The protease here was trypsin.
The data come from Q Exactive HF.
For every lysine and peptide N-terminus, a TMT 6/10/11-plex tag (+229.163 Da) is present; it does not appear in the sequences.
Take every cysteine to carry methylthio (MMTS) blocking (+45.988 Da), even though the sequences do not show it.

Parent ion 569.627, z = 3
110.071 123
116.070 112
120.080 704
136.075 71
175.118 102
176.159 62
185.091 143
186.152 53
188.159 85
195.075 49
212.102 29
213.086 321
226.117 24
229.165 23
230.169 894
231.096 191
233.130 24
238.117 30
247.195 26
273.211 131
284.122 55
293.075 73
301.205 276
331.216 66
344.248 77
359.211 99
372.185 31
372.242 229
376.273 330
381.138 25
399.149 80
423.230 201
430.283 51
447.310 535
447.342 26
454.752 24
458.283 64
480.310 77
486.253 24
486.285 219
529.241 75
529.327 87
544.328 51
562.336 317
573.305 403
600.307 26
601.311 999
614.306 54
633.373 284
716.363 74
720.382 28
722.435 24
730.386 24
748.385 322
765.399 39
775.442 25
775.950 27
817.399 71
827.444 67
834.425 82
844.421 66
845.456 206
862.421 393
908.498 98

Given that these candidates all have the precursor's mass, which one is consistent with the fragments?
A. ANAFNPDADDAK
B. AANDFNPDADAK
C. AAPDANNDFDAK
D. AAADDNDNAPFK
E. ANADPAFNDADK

AANDFNPDADAK, candidate B. b and y ions with a match: 5 for A, 12 for B, 5 for C, 3 for D and 5 for E.

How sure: 99%
Labelled peaks: 120.080: immonium F; 185.091: internal PD-28; 212.102: internal NP; 213.086: internal PD; 230.169: tag ion; 273.211: a1; 284.122: internal PDA; 301.205: b1; 344.248: a2; 372.242: b2; 376.273: y1; 399.149: internal PDAD; 423.230: y6^2+; 430.283: y2-17; 447.310: y2; 486.285: b3; 544.328: y3-18; 562.336: y3; 601.311: b4; 633.373: y4; 720.382: a5; 730.386: y5-18; 748.385: b5; 827.444: y6-18; 834.425: a6; 845.456: y6; 862.421: b6